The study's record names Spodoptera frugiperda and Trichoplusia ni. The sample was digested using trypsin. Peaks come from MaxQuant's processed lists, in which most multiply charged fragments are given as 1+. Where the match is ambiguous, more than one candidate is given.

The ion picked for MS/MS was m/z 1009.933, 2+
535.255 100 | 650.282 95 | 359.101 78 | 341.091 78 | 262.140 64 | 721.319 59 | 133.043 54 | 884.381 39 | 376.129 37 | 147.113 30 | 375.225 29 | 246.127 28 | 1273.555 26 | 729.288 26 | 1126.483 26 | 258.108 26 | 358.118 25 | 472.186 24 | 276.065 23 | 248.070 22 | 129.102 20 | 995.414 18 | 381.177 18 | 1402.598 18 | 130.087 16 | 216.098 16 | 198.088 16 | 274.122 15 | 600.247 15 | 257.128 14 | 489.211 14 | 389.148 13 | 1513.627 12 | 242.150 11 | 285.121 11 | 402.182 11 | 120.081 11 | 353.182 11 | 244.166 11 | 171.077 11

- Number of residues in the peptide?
  Number of residues: 16.

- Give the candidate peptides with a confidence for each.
    QSC[+57.0215]LQEFNQYAN[+0.9840]C[+57.0215]IDK (confidence 0.99)

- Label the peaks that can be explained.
  y(1)	147.113
y(2)	262.140
y(3)	375.225
y(4)	535.255
y(5)	650.282
y(6)	721.319
y(7)	884.381
y(9)	1126.483
y(10)	1273.555
y(11)	1402.598
b(2)	216.098
b(3)	376.129
b(4)	489.211
y(1)-18	129.102
y(1)-17	130.087
y(8)-17	995.414
y(12)-17	1513.627
b(2)-18	198.088
b(3)-18	358.118
b(3)-17	359.101
b(4)-17	472.186
b(5)-17	600.247
b(6)-17	729.288
int. LQ	242.150
int. C[+57.0215]L-28	246.127
int. SC[+57.0215]	248.070
int. QE	258.108
int. C[+57.0215]L	274.122
int. N[+0.9840]C[+57.0215]	276.065
int. N[+0.9840]C[+57.0215]I	389.148
int. C[+57.0215]LQ	402.182
imm. F	120.081
imm. C(cam)	133.043